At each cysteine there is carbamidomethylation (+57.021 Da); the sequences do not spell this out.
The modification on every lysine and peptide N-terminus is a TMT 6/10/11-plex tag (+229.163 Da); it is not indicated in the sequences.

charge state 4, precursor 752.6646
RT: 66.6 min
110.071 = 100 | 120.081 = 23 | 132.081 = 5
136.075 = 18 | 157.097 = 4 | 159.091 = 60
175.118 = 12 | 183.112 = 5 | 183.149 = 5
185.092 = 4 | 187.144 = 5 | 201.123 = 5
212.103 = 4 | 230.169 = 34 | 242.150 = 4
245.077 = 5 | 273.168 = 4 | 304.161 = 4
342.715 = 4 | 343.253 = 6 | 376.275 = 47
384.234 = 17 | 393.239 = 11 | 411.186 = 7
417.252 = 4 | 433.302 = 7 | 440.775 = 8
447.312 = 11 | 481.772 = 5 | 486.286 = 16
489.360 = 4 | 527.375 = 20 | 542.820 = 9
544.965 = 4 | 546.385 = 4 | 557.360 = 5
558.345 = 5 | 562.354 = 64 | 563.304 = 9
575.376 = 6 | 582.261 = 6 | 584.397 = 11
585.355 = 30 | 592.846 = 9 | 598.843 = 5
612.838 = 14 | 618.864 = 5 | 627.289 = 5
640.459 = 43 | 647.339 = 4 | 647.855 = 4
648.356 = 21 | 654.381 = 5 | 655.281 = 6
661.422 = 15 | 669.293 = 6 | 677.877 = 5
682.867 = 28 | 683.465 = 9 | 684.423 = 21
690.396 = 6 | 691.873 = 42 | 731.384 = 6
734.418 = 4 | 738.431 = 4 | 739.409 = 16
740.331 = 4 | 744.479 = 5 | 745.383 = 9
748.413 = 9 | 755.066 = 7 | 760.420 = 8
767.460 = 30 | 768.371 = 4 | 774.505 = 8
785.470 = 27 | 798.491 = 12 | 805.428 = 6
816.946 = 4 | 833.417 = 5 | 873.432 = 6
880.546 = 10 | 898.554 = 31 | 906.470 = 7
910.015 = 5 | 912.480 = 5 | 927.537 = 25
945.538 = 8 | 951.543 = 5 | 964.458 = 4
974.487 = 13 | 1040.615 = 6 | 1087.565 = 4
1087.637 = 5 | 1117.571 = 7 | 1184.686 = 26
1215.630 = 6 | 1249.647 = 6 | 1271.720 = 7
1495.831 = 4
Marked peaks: 376.275 = y1 +K, 562.354 = y2 +W, 661.422 = y3 +V, 774.505 = y4 +L, 1087.637 = y7 +PTD, 1184.686 = y8 +P, 592.846 = y8^2+, 1271.720 = y9 +S, 486.286 = b3 +AGQ, 585.355 = b4 +V, 684.423 = b5 +V, 785.470 = b6 +T, 898.554 = b7 +I, 912.480 = b17^2+, 1117.571 = b21^2+, 273.168 = y2-17^2+, 767.460 = b6-18, 880.546 = b7-18, 557.360 = a4, 748.413 = p-17^4+, 157.097 = internal-SP-28, 183.112 = internal-VT-18, 185.092 = internal-SP, 201.123 = internal-VT, 411.186 = internal-PPTD, 110.071 = imm. H, 159.091 = imm. W, 230.169 = cleaved tag
Proposed peptide: AGQVVTIWASGAGATHSPPTDLVWK
P(correct): 99%
Formula: C132[13C]8H217N33[15N]2O38
Calculated monoisotopic mass: 3006.6333 Da
Backbone bonds with an ion: 12 of 24

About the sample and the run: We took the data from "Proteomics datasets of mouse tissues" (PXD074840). The sample was taken from Mus musculus. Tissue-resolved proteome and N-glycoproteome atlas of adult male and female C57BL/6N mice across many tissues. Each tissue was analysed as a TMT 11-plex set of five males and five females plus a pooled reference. Conditions of this sample: strain: C57BL/6N; sex: male and female mixed in TMT set. The proteins were cleaved with trypsin. The instrument in this experiment was Orbitrap Exploris 240; ions were fragmented by HCD.